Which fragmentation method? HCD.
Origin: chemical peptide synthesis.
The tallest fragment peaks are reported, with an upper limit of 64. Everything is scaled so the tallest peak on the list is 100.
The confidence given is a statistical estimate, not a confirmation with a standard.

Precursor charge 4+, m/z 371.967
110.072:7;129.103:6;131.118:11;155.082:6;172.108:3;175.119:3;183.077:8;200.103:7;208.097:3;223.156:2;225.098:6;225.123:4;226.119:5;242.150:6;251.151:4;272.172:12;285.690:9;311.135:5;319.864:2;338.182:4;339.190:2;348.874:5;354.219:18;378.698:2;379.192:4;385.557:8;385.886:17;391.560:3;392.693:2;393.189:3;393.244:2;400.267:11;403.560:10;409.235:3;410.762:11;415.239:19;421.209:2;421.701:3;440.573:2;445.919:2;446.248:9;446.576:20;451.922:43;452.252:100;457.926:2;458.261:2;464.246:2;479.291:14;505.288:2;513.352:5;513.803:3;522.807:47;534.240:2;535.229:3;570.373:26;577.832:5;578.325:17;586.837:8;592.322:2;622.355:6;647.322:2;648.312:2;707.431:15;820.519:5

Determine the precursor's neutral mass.
1483.839 Da, from (m/z − 1.00728) × 4.

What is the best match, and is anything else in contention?
LQAQSHLHGIKPR (0.99)

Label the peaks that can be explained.
110.072	imm. H
172.108	int. QA-CO
175.119	y1
200.103	int. QA
223.156	int. HL-CO
225.098	int. SH
225.123	b2-NH3
242.150	b2
251.151	int. HL
272.172	y2
285.690	y5++
319.864	y8+++
338.182	int. SHL
348.874	y9+++
354.219	y6++
391.560	y10+++
400.267	y3
410.762	y7++
415.239	y11+++
457.926	y12+++
458.261	y12+++ M+1
479.291	y8++
513.352	y4
513.803	y9-H2O++
522.807	y9++
570.373	y5
577.832	y10-H2O++
578.325	y10-NH3++
586.837	y10++
622.355	y11++
647.322	b6-H2O
648.312	b6-NH3
707.431	y6
820.519	y7

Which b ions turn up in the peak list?
b2.

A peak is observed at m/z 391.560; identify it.
The peak at m/z 391.560 belongs to y10+++, i.e. the last 10 residues (QSHLHGIKPR), charge 3+.

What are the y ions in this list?
y1, y2, y3, y4, y5, y6, y7, y8, y9, y10, y11 and y12.